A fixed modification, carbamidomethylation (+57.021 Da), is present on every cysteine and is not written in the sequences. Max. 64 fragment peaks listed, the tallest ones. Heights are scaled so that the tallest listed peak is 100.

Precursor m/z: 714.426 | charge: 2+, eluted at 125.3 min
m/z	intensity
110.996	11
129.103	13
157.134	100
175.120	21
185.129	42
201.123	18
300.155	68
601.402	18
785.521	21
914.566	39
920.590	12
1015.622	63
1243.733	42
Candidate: AIDLTEALLLLSR
Certainty: confident, 99%
Modified residues: none; Molecular formula: C64H114N16O20; Calculated mass: 1426.8395 Da; Bonds covered: 7 of 12; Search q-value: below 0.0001; Neutral mass: 1426.837 Da; Stretches of unproven order: A1-I2, A7-L8, L9-S12
Peak assignments:
157.134: a2
175.120: y1
185.129: b2
201.123: internal LS
300.155: b3
601.402: y5
785.521: y7
914.566: y8
1015.622: y9
1243.733: y11

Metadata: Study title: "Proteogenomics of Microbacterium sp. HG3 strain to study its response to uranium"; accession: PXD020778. Sample: Microbacterium sp. Conditions of this sample: strain: HG3. Proteolysis: trypsin. Spectra were acquired on Q Exactive HF.